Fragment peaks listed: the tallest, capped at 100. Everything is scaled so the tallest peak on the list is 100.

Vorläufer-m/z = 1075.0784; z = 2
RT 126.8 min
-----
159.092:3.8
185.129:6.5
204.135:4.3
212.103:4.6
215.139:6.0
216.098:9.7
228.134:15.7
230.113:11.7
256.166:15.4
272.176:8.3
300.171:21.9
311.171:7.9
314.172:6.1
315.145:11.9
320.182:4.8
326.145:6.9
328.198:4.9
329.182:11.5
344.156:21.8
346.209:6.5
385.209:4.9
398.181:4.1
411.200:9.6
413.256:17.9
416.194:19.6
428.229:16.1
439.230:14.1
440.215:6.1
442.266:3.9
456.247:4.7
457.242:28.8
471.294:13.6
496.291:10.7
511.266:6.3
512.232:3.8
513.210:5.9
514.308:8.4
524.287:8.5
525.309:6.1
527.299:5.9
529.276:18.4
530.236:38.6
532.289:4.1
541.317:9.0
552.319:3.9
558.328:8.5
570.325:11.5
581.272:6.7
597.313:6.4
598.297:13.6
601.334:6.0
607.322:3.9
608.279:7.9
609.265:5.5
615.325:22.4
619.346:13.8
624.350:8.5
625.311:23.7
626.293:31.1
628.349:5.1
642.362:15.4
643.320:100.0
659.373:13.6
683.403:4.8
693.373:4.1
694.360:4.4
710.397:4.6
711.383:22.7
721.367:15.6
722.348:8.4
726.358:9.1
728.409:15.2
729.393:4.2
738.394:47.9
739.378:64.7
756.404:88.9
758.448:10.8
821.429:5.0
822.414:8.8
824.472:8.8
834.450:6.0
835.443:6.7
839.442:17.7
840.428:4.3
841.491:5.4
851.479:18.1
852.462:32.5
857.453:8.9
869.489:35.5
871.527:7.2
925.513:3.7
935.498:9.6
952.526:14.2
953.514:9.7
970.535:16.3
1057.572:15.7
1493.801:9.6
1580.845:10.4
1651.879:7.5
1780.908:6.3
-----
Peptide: LAALEASGSTN[Deamidated]YVLVTSPAVGK
Posterior probability: 80%
Neutral mass: 2148.142 Da
Fragment annotation: y2 at 204.135 | y5 at 471.294 | y6 at 558.328 | y7 at 659.373 | y8 at 758.448 | y9 at 871.527 | y15 at 1493.801 | y16 at 1580.845 | y17 at 1651.879 | y18 at 1780.908 | b2 at 185.129 | b3 at 256.166 | y15-H2O(2+) at 738.394

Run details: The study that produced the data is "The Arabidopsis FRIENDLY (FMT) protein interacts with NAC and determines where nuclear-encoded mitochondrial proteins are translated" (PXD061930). The sample comes from Arabidopsis thaliana. The sample was digested using trypsin. Source instrument: Q Exactive Plus.